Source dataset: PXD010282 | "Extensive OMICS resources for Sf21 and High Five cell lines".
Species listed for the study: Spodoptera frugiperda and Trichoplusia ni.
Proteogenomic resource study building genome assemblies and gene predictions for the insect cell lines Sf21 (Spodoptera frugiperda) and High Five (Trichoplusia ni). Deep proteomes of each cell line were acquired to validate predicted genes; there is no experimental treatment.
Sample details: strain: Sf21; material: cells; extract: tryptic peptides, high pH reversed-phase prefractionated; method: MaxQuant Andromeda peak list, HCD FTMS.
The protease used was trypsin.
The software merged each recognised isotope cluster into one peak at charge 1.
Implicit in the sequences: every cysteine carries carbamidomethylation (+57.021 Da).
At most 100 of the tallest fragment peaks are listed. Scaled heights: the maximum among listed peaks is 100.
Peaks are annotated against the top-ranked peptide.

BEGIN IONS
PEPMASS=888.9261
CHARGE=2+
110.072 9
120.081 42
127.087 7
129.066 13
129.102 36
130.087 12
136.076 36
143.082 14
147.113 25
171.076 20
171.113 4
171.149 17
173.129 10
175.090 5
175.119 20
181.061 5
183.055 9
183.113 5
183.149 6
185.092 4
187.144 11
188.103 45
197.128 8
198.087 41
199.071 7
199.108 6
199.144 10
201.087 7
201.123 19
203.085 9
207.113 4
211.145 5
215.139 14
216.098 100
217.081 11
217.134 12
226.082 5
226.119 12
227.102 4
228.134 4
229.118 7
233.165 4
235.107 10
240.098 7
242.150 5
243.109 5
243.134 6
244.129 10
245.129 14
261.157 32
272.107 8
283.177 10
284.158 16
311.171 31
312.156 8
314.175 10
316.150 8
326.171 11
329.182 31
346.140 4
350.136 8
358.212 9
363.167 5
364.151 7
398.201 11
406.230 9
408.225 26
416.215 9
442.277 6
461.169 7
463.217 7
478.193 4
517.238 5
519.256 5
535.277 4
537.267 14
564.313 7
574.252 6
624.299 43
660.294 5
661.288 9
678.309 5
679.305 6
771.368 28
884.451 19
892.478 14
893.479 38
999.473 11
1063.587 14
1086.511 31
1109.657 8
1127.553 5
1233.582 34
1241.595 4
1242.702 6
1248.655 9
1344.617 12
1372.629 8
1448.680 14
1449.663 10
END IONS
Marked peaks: 120.081 F immonium, 129.102 y1-H2O, 130.087 y1-NH3, 147.113 y1, 173.129 int(LS-CO), 183.113 int(LS-H2O), 187.144 int(TL-CO), 188.103 a2, 197.128 int(TL-H2O), 198.087 b2-H2O, 199.071 b2-NH3, 201.123 int(LS), 207.113 int(FS-CO), 215.139 int(TL), 216.098 b2, 217.081 int(SE), 229.118 int(DL), 235.107 int(FS), 244.129 y2-NH3, 261.157 y2, 311.171 b3-H2O, 312.156 b3-NH3, 316.150 int(SDL), 329.182 b3, 346.140 int(FSE-H2O), 350.136 int(FSD), 363.167 int(SQF), 364.151 int(FSE), 398.201 b4-H2O, 408.225 y3, 416.215 b4, 463.217 int(FSDL), 478.193 int(QFSD), 519.256 y4-H2O, 537.267 y4, 624.299 y5, 771.368 y6, 884.451 y7, 999.473 y8, 1086.511 y9, 1233.582 y10, 1344.617 y11-NH3, 1448.680 y12
Proposed peptides:
1. NTLSQFSDLFSEFNK | confident
Modified residues: none
Monoisotopic mass: 1775.8366 Da
Observed mass: 1775.838 Da
Order not fixed by the main ion series: N1-T2